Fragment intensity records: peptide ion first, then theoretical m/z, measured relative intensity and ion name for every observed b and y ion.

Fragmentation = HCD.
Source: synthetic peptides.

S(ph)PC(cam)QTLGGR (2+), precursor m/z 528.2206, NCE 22
791.3829,"190" [y7] 654.1953,"40" [b5] 631.3522,"999" [y6] 553.1476,"110" [b4] 503.2936,"400" [y5] 444.7214,"480" [y8++] 425.0891,"120" [b3] 402.2459,"180" [y4]
396.1951,"350" [y7++] 316.1797,"20" [y6++] 289.1619,"350" [y3] 265.0584,"30" [b2] 232.1404,"80" [y2] 175.1190,"80" [y1]

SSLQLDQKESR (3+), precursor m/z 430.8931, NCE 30
1003.5167,"122" [y8] 875.4581,"979" [y7] 762.3741,"999" [y6] 647.3471,"571" [y5] 602.3200,"367" [y10++] 558.8040,"938" [y9++] 519.2885,"449" [y4] 502.2620,"775" [y8++]
438.2327,"836" [y7++] 416.2140,"41" [b4] 391.1936,"550" [y3] 381.6907,"347" [y6++] 324.1772,"285" [y5++] 262.1510,"714" [y2] 260.1479,"41" [y4++] 175.1190,"122" [y1]
175.0713,"530" [b2]

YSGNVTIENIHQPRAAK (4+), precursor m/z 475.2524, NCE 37
1163.6279,"120" [y10] 1034.5853,"140" [y9] 920.5425,"130" [y8] 876.4448,"20" [b16++] 807.4584,"739" [y7] 738.9177,"40" [y13++] 735.3672,"70" [b7] 689.3835,"270" [y12++]
670.3995,"639" [y6] 638.8597,"280" [y11++] 622.2831,"80" [b6] 582.3176,"390" [y10++] 542.3409,"999" [y5] 521.2354,"110" [b5] 517.7963,"210" [y9++] 460.7749,"90" [y8++]
445.2881,"40" [y4] 422.1670,"190" [b4] 404.2328,"350" [y7++] 335.7034,"10" [y6++] 308.1241,"20" [b3] 289.1870,"30" [y3] 271.6741,"20" [y5++] 251.1026,"210" [b2]
218.1499,"30" [y2] 147.1128,"220" [y1]

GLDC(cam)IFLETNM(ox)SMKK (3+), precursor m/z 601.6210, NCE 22
816.8751,"999" [y13++] 759.3617,"190" [y12++] 679.3464,"110" [y11++] 622.8043,"150" [y10++] 559.2545,"10" [b5] 549.2701,"30" [y9++] 446.1704,"20" [b4] 286.1397,"50" [b3]
171.1128,"100" [b2]

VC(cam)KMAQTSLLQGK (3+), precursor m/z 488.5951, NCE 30
1076.5769,"260" [y10] 945.5364,"280" [y9] 874.4993,"110" [y8] 746.4407,"679" [y7] 718.3375,"140" [b6] 682.8549,"999" [y12++] 645.3930,"819" [y6] 602.8395,"460" [y11++]
590.2789,"110" [b5] 558.3610,"599" [y5] 519.2418,"40" [b4] 453.7122,"40" [b8++] 445.2769,"789" [y4] 388.2013,"80" [b3] 359.6724,"20" [b6++] 332.1928,"440" [y3]
260.1064,"300" [b2] 204.1343,"529" [y2] 147.1128,"380" [y1]

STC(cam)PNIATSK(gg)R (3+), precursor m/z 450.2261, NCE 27
903.5007,"60" [y7] 789.4577,"100" [y6] 676.3737,"509" [y5] 673.2974,"250" [b6] 605.3365,"999" [y4] 580.7957,"240" [y9++] 560.2133,"250" [b5] 504.2889,"360" [y3]
500.7803,"180" [y8++] 349.1176,"80" [b3] 338.6905,"40" [y5++] 303.1719,"170" [y4++] 252.6481,"30" [y3++] 189.0870,"200" [b2] 175.1190,"150" [y1]

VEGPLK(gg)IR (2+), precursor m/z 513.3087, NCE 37
926.5418,"210" [y7] 797.4992,"999" [y6] 740.4777,"190" [y5] 643.4250,"310" [y4] 530.3409,"370" [y3] 399.2532,"70" [y6++] 370.7425,"270" [y5++] 288.2030,"210" [y2]
286.1397,"70" [b3] 229.1183,"180" [b2] 175.1190,"490" [y1]

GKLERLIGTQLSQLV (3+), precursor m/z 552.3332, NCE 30
1424.8220,"10" [b13] 1296.7634,"40" [b12] 1209.7313,"40" [b11] 1096.6473,"100" [b10] 968.5887,"50" [b9] 867.5411,"30" [b8] 810.5196,"210" [b7] 769.4567,"250" [b14++]
712.9146,"979" [b13++] 697.4355,"60" [b6] 648.8853,"549" [b12++] 605.3693,"779" [b11++] 584.3515,"40" [b5] 548.8273,"999" [b10++] 484.7980,"60" [b9++] 428.2504,"30" [b4]
405.7634,"20" [b7++] 359.2289,"10" [y3] 299.2078,"20" [b3] 231.1703,"500" [y2] 186.1237,"100" [b2] 118.0863,"480" [y1]

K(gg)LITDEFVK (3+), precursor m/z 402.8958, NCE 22
961.4989,"10" [b7] 851.4509,"70" [y7] 814.4305,"10" [b6] 738.3668,"999" [y6] 685.3879,"20" [b5] 637.3192,"250" [y5] 570.3610,"10" [b4] 522.2922,"100" [y4]
469.3133,"200" [b3] 426.2291,"90" [y7++] 393.2496,"60" [y3] 369.6871,"180" [y6++] 356.2292,"569" [b2] 285.6841,"20" [b4++] 246.1812,"30" [y2] 235.1603,"20" [b3++]
147.1128,"50" [y1]

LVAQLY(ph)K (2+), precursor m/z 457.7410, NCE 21
801.3906,"100" [y6] 702.3222,"999" [y5] 631.2851,"60" [y4] 503.2265,"80" [y3] 412.2554,"20" [b4] 401.1989,"40" [y6++] 390.1425,"40" [y2] 351.6647,"80" [y5++]
284.1969,"40" [b3] 213.1598,"360" [b2] 147.1128,"30" [y1]